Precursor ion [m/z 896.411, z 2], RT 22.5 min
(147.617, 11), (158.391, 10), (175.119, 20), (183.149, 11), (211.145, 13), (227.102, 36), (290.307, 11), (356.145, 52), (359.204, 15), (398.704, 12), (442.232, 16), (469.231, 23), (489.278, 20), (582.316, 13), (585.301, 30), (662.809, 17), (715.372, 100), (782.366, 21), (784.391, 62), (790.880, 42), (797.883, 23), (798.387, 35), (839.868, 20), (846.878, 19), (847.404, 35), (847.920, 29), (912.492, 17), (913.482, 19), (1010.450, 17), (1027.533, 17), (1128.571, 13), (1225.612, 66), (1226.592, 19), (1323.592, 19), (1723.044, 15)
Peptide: IPEEPTDKS(+79.97)PETVNR (prob. 99%)
Modifications: phosphorylation on S9; Backbone bonds with an ion: 6 of 14; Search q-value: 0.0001; Organism: Mus musculus; Order not shown by the fragments: P5-S9, P10-E11, T12-N14
Identified fragments:
- 715.372: y6
- 1225.612: y11-H3PO4
- 784.391: y7-H3PO4
- 356.145: PEE internal
- 790.880: y14-H3PO4++
- 227.102: PE internal
- 469.231: b4
- 175.119: y1
- 839.868: y14++
- 489.278: y4
- 1323.592: y11
- 912.492: y8-H3PO4
- 442.232: PTDK internal
- 1128.571: y10-H3PO4
- 211.145: b2
- 183.149: a2

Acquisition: The biological source of the sample is Mus musculus. Cortex homogenized in ammonium bicarbonate with inhibitors, acetone precipitated, reduced/alkylated (iodoethanol), barocycler trypsin digestion, C18 desalting, PolyMAC phosphopeptide enrichment; nanoLC C18 160-min gradient, Orbitrap Fusion Lumos DDA HCD. Recorded for this sample: strain: C57; material: sensorimotor cortex homogenate; treatment: alpha-synuclein preformed fibrils; time: 3 months post-injection; extract: phosphopeptide enrichment (PolyMAC). Protease: trypsin. These are HCD spectra acquired on Orbitrap Fusion Lumos.